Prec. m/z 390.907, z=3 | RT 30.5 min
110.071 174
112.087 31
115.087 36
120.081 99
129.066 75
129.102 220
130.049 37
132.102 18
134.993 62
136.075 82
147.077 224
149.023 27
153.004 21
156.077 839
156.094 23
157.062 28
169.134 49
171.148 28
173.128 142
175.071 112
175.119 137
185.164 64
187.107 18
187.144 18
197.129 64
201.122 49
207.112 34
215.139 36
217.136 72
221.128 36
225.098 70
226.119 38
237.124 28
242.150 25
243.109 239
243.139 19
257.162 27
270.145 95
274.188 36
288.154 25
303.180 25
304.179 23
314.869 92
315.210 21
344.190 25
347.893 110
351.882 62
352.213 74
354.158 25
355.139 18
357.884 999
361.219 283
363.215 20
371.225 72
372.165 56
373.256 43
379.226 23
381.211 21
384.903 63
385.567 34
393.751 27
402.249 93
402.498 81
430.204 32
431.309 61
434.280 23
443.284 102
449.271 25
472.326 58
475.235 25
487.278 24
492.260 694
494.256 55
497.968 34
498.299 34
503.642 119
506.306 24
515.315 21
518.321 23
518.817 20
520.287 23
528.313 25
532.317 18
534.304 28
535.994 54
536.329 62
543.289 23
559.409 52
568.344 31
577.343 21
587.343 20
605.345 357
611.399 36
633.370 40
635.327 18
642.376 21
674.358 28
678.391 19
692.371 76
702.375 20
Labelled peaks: 274.188 (y2) | 373.256 (y3) | 472.326 (y4) | 443.284 (y8²⁺) | 347.893 (y9³⁺) | 430.204 (b4) | 543.289 (b5) | 449.271 (b8²⁺) | 257.162 (y2-NH3) | 611.399 (y5-NH3) | 434.280 (y8-H2O²⁺) | 384.903 (parent-H2O³⁺) | 112.087 (Imm-R-NH3)
Rank 1: ERSGLRVVRV
Confidence: highly likely, 90%
Mods: none | Chemical formula: C49H91N19O14 | From protein: Sepiapterin reductase (SPR, P35270) | Residues: 57-66 | Organism: Homo sapiens | Neutral mass: 1169.699 Da | Residues the ladder does not order: S3-G4, R9-V10

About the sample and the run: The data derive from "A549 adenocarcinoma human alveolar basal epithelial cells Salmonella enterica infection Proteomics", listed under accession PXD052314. Organisms in this study: Escherichia coli and Homo sapiens. Experimental condition: strain: A549; material: cells. No protease was used to prepare these peptides. How were the spectra acquired? On Orbitrap Exploris 480, using HCD.